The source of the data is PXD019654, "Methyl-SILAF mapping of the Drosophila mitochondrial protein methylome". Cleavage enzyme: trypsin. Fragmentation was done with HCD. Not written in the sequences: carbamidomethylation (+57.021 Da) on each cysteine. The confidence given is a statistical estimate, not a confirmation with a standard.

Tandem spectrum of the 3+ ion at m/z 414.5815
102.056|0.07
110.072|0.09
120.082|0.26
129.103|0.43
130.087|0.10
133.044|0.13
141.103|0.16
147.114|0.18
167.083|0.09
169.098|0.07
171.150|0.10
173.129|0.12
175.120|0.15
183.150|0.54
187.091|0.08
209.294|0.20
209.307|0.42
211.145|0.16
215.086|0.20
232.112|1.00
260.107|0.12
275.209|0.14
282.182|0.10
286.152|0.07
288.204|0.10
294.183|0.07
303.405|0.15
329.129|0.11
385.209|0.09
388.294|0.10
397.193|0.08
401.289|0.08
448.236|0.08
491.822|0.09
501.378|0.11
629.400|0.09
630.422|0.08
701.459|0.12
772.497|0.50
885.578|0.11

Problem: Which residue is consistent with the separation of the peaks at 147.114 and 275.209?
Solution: Delta = 128.095; match: lysine (K) (residue mass 128.095).

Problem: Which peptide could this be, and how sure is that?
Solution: CVPIAAEILKK
How sure: 0.99

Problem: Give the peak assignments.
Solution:
mz,ion
102.056,imm(E)
129.103,y1-H2O
130.087,y1-NH3
133.044,a1
147.114,y1
183.150,PI-CO internal
211.145,PI internal
232.112,a2
260.107,b2
275.209,y2
282.182,PIA internal
385.209,IAAE internal
388.294,y3
491.822,y9^2
501.378,y4
630.422,y5
701.459,y6
772.497,y7
885.578,y8